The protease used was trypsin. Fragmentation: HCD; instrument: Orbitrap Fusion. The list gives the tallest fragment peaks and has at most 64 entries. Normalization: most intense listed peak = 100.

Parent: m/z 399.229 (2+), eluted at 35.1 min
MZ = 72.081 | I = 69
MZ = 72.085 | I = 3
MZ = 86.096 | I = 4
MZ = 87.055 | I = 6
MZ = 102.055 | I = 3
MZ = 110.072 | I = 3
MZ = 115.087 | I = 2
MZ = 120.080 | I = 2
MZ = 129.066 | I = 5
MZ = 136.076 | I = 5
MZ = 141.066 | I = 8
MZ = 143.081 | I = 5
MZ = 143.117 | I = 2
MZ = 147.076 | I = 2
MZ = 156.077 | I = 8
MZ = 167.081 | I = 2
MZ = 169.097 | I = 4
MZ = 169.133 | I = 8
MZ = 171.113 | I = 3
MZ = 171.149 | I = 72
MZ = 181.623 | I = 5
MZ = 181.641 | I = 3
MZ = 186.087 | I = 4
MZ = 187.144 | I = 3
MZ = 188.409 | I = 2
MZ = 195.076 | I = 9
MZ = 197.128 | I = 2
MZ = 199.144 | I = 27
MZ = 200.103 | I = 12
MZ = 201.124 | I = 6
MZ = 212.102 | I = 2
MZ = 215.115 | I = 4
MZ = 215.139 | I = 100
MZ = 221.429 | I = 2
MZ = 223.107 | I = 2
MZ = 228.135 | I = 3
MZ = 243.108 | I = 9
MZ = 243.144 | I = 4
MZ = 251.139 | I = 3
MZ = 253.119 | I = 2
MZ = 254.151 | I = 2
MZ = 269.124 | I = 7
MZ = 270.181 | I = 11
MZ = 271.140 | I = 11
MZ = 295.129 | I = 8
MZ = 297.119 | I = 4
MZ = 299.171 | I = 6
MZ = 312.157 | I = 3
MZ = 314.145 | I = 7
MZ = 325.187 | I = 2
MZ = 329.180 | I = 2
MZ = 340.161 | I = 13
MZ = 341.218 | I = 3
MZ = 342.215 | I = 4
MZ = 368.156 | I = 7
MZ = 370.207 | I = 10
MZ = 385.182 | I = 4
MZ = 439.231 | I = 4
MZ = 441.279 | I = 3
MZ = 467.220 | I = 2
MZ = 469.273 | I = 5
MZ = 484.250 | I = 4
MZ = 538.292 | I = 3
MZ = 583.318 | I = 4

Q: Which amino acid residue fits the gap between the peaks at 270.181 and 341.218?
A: The residue matching the gap of 71.037 is alanine (A), residue mass 71.037.

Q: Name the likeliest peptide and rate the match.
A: VVAAGANPV [95%]

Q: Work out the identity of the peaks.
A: 72.081 -> imm(V) | 87.055 -> imm(N) | 115.087 -> int(AA-CO) | 129.066 -> int(AG) | 143.081 -> int(AA) | 143.117 -> int(VA-CO) | 171.113 -> int(VA) | 171.149 -> a2 | 186.087 -> int(AN) | 197.128 -> y2-H2O | 199.144 -> b2 | 200.103 -> int(AAG) | 212.102 -> int(NP) | 215.139 -> y2 | 243.108 -> int(GAN) | 270.181 -> b3 | 271.140 -> int(AAGA) | 299.171 -> int(VAAG) | 312.157 -> y3-NH3 | 314.145 -> int(AGAN) | 329.180 -> y3 | 340.161 -> int(GANP) | 341.218 -> b4 | 441.279 -> a6 | 469.273 -> b6 | 583.318 -> b7

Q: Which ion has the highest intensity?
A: The ion y2 accounts for m/z 215.139: the last 2 residues (PV), charge 1+.

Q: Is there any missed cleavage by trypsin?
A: There are none.

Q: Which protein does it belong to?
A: Chaperonin 60 subunit beta 1, chloroplastic (CPN60B1, P21240), residues 161 to 169 (shared; other genes: 7).

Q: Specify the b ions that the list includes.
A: b2, b3, b4, b6 and b7.